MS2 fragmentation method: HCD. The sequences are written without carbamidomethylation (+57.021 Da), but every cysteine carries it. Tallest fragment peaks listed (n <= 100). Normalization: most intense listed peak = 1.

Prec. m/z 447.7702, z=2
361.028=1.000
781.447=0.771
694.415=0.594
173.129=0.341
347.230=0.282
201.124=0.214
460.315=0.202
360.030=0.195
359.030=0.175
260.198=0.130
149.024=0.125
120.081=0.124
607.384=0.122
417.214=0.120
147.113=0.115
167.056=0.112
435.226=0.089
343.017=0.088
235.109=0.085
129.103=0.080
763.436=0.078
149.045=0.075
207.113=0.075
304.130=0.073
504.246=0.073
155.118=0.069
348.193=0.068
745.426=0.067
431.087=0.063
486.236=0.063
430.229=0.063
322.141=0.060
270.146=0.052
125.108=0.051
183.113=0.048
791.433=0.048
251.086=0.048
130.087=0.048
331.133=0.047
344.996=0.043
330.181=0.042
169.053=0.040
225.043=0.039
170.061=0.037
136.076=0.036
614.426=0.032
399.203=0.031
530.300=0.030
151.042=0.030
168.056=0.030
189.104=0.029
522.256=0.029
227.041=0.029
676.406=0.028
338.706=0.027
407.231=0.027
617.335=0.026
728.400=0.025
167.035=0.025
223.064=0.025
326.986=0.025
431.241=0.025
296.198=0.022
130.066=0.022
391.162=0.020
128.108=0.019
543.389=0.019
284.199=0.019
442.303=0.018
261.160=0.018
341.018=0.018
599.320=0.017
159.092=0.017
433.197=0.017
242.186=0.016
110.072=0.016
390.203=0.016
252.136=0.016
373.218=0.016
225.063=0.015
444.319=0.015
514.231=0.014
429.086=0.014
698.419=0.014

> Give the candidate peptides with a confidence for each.
LSSFLSLK
Match confidence: confident
Other possibilities: none in contention

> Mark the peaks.
781.447: y7
694.415: y6
173.129: a2
347.230: y3
201.124: b2
460.315: y4
260.198: y2
120.081: imm. F
607.384: y5
417.214: b4-18
147.113: y1
435.226: b4
235.109: int. SF
129.103: y1-18
763.436: y7-18
207.113: int. SF-28
304.130: int. SSF-18
348.193: int. SFL
322.141: int. SSF
270.146: b3-18
183.113: b2-18
130.087: y1-17
330.181: int. SFL-18
530.300: b5-18
676.406: y6-18
338.706: y6-18^2
407.231: a4
617.335: b6-18
442.303: y4-18
261.160: int. FL
242.186: y2-18

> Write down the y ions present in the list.
y1, y2, y3, y4, y5, y6 and y7.

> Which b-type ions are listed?
b2 and b4.

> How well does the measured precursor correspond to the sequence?
The theoretical value, m/z 447.7684, yields a relative error of +4.1 ppm.

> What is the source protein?
Probable methyltransferase-like protein 25 (METTL25, Q8N6Q8), residues 188 to 195.